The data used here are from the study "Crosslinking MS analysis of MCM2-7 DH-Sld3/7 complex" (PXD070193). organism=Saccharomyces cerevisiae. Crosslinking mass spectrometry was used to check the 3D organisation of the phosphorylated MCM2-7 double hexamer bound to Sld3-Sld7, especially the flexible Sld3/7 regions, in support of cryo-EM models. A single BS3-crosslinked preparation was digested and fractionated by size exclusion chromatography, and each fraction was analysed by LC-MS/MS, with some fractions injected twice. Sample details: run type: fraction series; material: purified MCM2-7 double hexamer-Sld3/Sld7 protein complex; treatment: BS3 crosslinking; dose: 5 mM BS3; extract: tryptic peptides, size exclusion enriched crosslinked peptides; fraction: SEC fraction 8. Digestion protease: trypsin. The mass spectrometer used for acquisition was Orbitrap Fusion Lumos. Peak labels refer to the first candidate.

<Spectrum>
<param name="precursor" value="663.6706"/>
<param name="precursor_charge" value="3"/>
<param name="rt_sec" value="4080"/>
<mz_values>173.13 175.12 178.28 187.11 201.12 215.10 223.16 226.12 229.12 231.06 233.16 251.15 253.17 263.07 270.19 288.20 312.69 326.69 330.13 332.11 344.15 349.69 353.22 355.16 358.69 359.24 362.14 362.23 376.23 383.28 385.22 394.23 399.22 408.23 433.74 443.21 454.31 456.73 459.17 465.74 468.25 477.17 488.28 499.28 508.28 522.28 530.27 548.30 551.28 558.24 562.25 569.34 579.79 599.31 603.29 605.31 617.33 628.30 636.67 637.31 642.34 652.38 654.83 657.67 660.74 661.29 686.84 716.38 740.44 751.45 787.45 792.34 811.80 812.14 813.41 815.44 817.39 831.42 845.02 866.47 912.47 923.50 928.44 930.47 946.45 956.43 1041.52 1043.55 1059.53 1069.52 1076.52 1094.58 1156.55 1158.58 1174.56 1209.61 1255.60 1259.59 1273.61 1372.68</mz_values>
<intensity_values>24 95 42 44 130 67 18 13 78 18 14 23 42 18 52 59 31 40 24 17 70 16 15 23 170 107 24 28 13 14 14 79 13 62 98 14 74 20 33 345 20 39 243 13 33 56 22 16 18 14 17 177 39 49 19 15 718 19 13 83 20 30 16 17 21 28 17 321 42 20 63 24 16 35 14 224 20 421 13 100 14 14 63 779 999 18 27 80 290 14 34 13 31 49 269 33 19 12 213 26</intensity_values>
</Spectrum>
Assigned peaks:
y1: 175.12
y2: 288.20
y3: 359.24
y4: 488.28
y5: 617.33
y7: 831.42
y8: 946.45
y9: 1059.53
y9^2: 530.27
y10: 1174.56
b2: 270.19
b3: 383.28
b4: 454.31
b5: 569.34
b6: 716.38
b6^2: 358.69
b7: 815.44
b7^2: 408.23
b8: 930.47
b8^2: 465.74
b9: 1043.55
b9^2: 522.28
b10: 1158.58
b10^2: 579.79
b11: 1273.61
b11^2: 637.31
b12: 1372.68
b12^2: 686.84
y5-H2O: 599.31
y7-H2O: 813.41
y8-H2O: 928.44
y9-H2O: 1041.52
y10-H2O: 1156.55
b2-NH3: 253.17
b6-CH4SO: 652.38
b6-H2O^2: 349.69
b7-CH4SO: 751.45
b7-H2O^2: 399.22
b8-CH4SO: 866.47
b8-H2O: 912.47
b8-H2O^2: 456.73
b10-CH4SO: 1094.58
b11-CH4SO: 1209.61
b11-H2O: 1255.60
b11-H2O^2: 628.30
a7: 787.45
precursor-CH4SO^3: 642.34
precursor-H2O^3: 657.67
internal-VD-CO: 187.11
internal-DI-CO: 201.12
internal-VD: 215.10
internal-DI: 229.12
internal-DD: 231.06
internal-DM(ox): 263.07
internal-DDV: 330.13
internal-DID: 344.15
internal-DM(ox)V: 362.14
internal-VDID: 443.21
internal-DIDD: 459.17
internal-DM(ox)VD: 477.17
Leading candidate: LRLADM(ox)VDIDDVEEALR
How sure: 99%
Theoretical neutral mass: 1987.9885 Da
Precursor error: +0.8 ppm
Matched intensity: 88%
Bonds covered: 15 of 16
Taxon: Saccharomyces cerevisiae
Measured neutral mass: 1987.990 Da
Residues whose order the peaks leave open: L1-R2